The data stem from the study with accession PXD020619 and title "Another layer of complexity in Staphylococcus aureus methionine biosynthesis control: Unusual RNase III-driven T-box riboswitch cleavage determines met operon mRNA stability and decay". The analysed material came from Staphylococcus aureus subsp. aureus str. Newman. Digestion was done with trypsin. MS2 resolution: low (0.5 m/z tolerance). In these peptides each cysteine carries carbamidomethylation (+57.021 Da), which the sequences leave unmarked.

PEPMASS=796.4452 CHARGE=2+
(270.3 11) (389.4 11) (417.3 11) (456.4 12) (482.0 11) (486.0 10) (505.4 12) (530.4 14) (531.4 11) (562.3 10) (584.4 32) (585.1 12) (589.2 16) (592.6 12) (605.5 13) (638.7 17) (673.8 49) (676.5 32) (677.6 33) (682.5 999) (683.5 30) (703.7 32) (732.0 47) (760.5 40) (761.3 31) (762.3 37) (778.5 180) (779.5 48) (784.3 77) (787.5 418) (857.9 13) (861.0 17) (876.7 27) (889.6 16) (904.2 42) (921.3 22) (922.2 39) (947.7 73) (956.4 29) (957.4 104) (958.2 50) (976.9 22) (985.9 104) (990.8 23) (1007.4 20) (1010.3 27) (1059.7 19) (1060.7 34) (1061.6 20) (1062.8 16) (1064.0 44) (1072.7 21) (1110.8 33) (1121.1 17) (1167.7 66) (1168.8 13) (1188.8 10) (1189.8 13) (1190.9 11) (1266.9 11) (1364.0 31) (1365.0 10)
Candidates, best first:
#1 EVPVGYANNFLLKK, confident
Monoisotopic mass: 1590.8770 Da | Precursor mass error: -0.7 ppm | Intensity explained: 54% | Cleavages seen: 6 of 13 | From protein: Large ribosomal subunit protein bL9 (rplI, A6QD54) | Protein positions: 20-33 | Stretches of unproven order: P3-V4, N8-K14
Identified fragments:
584.4: y10 2+
682.5: y12 2+
732.0: y13 2+
787.5: p-H2O 2+
876.7: y7
947.7: y8
1110.8: y9
1167.7: y10
1168.8: y10 13C
1364.0: y12
1365.0: y12 13C